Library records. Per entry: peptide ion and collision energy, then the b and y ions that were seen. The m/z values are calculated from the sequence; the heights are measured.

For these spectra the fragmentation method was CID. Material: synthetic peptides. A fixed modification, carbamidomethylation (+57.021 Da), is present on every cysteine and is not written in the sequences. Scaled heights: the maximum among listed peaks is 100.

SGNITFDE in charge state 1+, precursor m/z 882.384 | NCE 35
-----
    259.1037|2 <b(3)>
    263.0874|5 <y(2)>
    372.1878|14 <b(4)>
    410.1558|9 <y(3)>
    473.2354|32 <b(5)>
    511.2035|43 <y(4)>
    620.3038|77 <b(6)>
    624.2875|12 <y(5)>
    735.3308|100 <b(7)>
    738.3304|7 <y(6)>
    795.3519|2 <y(7)>
-----

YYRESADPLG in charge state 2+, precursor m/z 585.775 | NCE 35
-----
    189.1234|1 <y(2)>
    286.1761|25 <y(3)>
    327.1339|1 <b(2)>
    401.2031|6 <y(4)>
    472.2402|1 <y(5)>
    483.2350|8 <b(3)>
    491.7169|20 <b(8)(2+)>
    548.2589|100 <b(9)(2+)>
    559.2722|2 <y(6)>
    612.2776|2 <b(4)>
    688.3148|2 <y(7)>
    699.3097|2 <b(5)>
    770.3468|9 <b(6)>
    844.4159|4 <y(8)>
    885.3737|47 <b(7)>
    982.4265|4 <b(8)>
-----

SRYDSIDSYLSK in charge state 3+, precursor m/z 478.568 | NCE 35
-----
    234.1448|5 <y(2)>
    244.1404|1 <b(2)>
    261.6190|1 <b(4)(2+)>
    299.1658|3 <y(5)(2+)>
    305.1350|7 <b(5)(2+)>
    347.2289|71 <y(3)>
    356.6792|21 <y(6)(2+)>
    361.6770|49 <b(6)(2+)>
    413.2213|9 <y(7)(2+)>
    419.1905|16 <b(7)(2+)>
    456.7373|3 <y(8)(2+)>
    462.7065|5 <b(8)(2+)>
    510.2922|7 <y(4)>
    522.2307|4 <b(4)>
    544.2382|4 <b(9)(2+)>
    595.7824|2 <y(10)(2+)>
    597.3243|37 <y(5)>
    600.7802|4 <b(10)(2+)>
    609.2627|21 <b(5)>
    644.2962|2 <b(11)(2+)>
    712.3512|100 <y(6)>
    722.3468|12 <b(6)>
    825.4352|2 <y(7)>
    837.3737|2 <b(7)>
-----

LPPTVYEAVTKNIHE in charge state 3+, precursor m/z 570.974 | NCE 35
-----
    211.1441|6 <b(2)>
    456.2509|1 <y(8)(2+)>
    602.3038|3 <y(10)(2+)>
    651.8381|1 <y(11)(2+)>
    702.3619|3 <y(12)(2+)>
    741.3890|6 <y(6)>
    750.8883|100 <y(13)(2+)>
    782.4301|4 <b(14)(2+)>
    799.4147|11 <y(14)(2+)>
    800.4189|4 <b(7)>
-----

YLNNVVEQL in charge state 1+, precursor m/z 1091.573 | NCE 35
-----
    389.2031|1 <y(3)>
    391.1976|2 <b(3)>
    488.2715|10 <y(4)>
    505.2405|5 <b(4)>
    587.3399|34 <y(5)>
    604.3090|53 <b(5)>
    701.3828|7 <y(6)>
    703.3774|44 <b(6)>
    815.4258|57 <y(7)>
    832.4199|48 <b(7)>
    928.5098|2 <y(8)>
    960.4785|100 <b(8)>
-----

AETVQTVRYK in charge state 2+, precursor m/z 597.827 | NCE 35
-----
    201.0870|13 <b(2)>
    302.1347|15 <b(3)>
    310.1761|9 <y(2)>
    397.7296|10 <y(6)(2+)>
    401.2031|5 <b(4)>
    443.2431|2 <b(8)(2+)>
    447.2638|16 <y(7)(2+)>
    466.2773|28 <y(3)>
    497.7876|100 <y(8)(2+)>
    524.7747|3 <b(9)(2+)>
    529.2617|4 <b(5)>
    562.3090|13 <y(9)(2+)>
    565.3456|36 <y(4)>
    630.3093|2 <b(6)>
    666.3933|64 <y(5)>
    729.3777|2 <b(7)>
    794.4519|91 <y(6)>
    885.4789|26 <b(8)>
    893.5203|20 <y(7)>
    994.5680|18 <y(8)>
    1048.5422|14 <b(9)>
-----

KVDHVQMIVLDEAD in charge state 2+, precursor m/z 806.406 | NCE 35
-----
    334.1245|3 <y(3)>
    343.1976|2 <b(3)>
    449.1514|8 <y(4)>
    476.2577|5 <b(8)(2+)>
    480.2565|4 <b(4)>
    525.7919|12 <b(9)(2+)>
    562.2355|16 <y(5)>
    579.3250|16 <b(5)>
    582.3339|7 <b(10)(2+)>
    635.3108|2 <y(11)(2+)>
    639.8474|33 <b(11)(2+)>
    661.3039|27 <y(6)>
    692.8243|2 <y(12)(2+)>
    704.3687|51 <b(12)(2+)>
    707.3835|13 <b(6)>
    739.8872|100 <b(13)(2+)>
    742.3585|5 <y(13)(2+)>
    774.3880|14 <y(7)>
    838.4240|11 <b(7)>
    905.4285|4 <y(8)>
    951.5081|51 <b(8)>
    1033.4871|9 <y(9)>
    1050.5764|57 <b(9)>
    1132.5554|2 <y(10)>
    1163.6605|36 <b(10)>
    1269.6144|4 <y(11)>
    1278.6875|16 <b(11)>
    1384.6414|2 <y(12)>
    1483.7097|2 <y(13)>
-----

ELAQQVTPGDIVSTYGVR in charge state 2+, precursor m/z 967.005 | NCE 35
-----
    331.2088|2 <y(3)>
    442.2296|2 <b(4)>
    494.2722|3 <y(4)>
    570.2882|3 <b(5)>
    582.3064|2 <y(11)(2+)>
    595.3198|3 <y(5)>
    632.8303|1 <y(12)(2+)>
    669.3566|11 <b(6)>
    682.3519|20 <y(6)>
    746.3937|2 <y(14)(2+)>
    770.4043|16 <b(7)>
    781.4203|7 <y(7)>
    810.4230|4 <y(15)(2+)>
    845.9416|6 <y(16)(2+)>
    867.4570|2 <b(8)>
    894.5043|5 <y(8)>
    902.4836|1 <y(17)(2+)>
    1009.5313|2 <y(9)>
    1066.5527|3 <y(10)>
    1152.5895|2 <b(11)>
    1163.6055|100 <y(11)>
    1251.6580|9 <b(12)>
    1264.6532|65 <y(12)>
    1338.6899|1 <b(13)>
    1363.7216|13 <y(13)>
    1491.7802|5 <y(14)>
    1602.8010|2 <b(15)>
    1758.8909|4 <b(17)>
-----